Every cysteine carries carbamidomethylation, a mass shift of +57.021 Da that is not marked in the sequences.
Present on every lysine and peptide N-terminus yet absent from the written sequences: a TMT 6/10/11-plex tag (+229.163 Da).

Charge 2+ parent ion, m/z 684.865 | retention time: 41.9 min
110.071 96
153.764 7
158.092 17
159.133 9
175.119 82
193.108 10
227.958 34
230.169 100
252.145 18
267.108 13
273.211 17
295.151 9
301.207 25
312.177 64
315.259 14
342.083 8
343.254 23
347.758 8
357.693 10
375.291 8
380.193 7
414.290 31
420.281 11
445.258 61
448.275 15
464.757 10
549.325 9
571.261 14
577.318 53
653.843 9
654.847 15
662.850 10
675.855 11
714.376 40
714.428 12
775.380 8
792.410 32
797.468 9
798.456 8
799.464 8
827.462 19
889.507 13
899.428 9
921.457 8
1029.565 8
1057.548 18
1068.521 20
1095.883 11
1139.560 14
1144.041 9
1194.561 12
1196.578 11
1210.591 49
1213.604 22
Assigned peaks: 230.169 [intact tag], 110.071 [Imm-H], 175.119 [y1], 312.177 [y2], 577.318 [b3], 714.376 [b4], 792.410 [y6], 301.207 [b1], 1068.521 [y8], 827.462 [b5], 1057.548 [b7], 158.092 [y1-NH3], 273.211 [a1], 448.275 [b2], 267.108 [internal EH], 420.281 [a2], 675.855 [p-H2O++], 357.693 [b4++], 464.757 [b6++], 295.151 [y2-NH3], 549.325 [a3], 775.380 [y6-NH3], 799.464 [a5], 921.457 [y7], 380.193 [internal EHL]
Sequences that fit:
1) AFEHLTEHR	99%
PTMs: only the fixed ones
Formula: C58[13C]4H94N17[15N]O17
Calculated mass: 1367.7149 Da
Cleavages seen: 8 of 8
Source protein: Tripeptidyl-peptidase 2 (TppII, Q9V6K1)
Location: 607-615
Taxon: Drosophila melanogaster
Order not fixed by the main ion series: none

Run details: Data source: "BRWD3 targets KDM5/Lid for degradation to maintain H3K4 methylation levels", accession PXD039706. The sample originates from Drosophila melanogaster. Conditions of this sample: material: embryos; time: 18-24 h after egg laying; extract: anti-HA immunoprecipitation; mixed conditions: BRWD3-HA IP and Oregon-R control IP, 3 replicates each. Cleaved with trypsin. MS2 spectra: HCD, acquired on Orbitrap Fusion.